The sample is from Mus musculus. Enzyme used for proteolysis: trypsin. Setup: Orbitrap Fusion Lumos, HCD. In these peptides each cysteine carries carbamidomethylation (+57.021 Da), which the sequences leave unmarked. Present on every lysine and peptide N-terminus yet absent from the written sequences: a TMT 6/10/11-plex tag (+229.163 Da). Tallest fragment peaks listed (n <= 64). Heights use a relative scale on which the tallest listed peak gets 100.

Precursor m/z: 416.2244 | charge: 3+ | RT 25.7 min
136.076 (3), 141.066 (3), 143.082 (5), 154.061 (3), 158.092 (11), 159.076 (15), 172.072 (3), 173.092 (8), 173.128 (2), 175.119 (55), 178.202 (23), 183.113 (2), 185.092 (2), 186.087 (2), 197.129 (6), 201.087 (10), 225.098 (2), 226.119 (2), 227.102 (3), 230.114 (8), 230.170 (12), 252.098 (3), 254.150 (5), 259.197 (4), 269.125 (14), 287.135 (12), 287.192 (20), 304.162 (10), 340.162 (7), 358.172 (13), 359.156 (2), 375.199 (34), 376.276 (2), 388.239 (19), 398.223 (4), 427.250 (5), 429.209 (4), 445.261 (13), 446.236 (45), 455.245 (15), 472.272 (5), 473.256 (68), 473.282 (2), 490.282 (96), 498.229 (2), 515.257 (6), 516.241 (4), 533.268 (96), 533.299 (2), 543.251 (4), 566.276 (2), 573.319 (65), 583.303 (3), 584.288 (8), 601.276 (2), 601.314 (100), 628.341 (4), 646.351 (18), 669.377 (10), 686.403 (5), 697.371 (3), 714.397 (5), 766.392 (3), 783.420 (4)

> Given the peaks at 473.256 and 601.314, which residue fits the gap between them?
The gap comes to 128.058. The residue that fits is glutamine (Q), residue mass 128.059.

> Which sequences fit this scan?
GEGQLSAAER
Assignment confidence: very strong

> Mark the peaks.
int SA-H2O at 141.066 | int AA at 143.082 | y1-NH3 at 158.092 | int SA at 159.076 | int AE-CO at 173.092 | y1 at 175.119 | int GQ at 186.087 | int AE at 201.087 | int SAA at 230.114 | cleaved tag at 230.170 | a1 at 259.197 | y2-NH3 at 287.135 | b1 at 287.192 | y2 at 304.162 | y3-NH3 at 358.172 | int SAAE at 359.156 | y3 at 375.199 | a2 at 388.239 | b2-H2O at 398.223 | y4-NH3 at 429.209 | a3 at 445.261 | y4 at 446.236 | b3-H2O at 455.245 | b3 at 473.256 | y5-H2O at 515.257 | y5-NH3 at 516.241 | y5 at 533.268 | a4 at 573.319 | b4-H2O at 583.303 | b4-NH3 at 584.288 | b4 at 601.314 | y6-H2O at 628.341 | y6 at 646.351 | a5 at 686.403 | b5-NH3 at 697.371 | b5 at 714.397 | b6-H2O at 783.420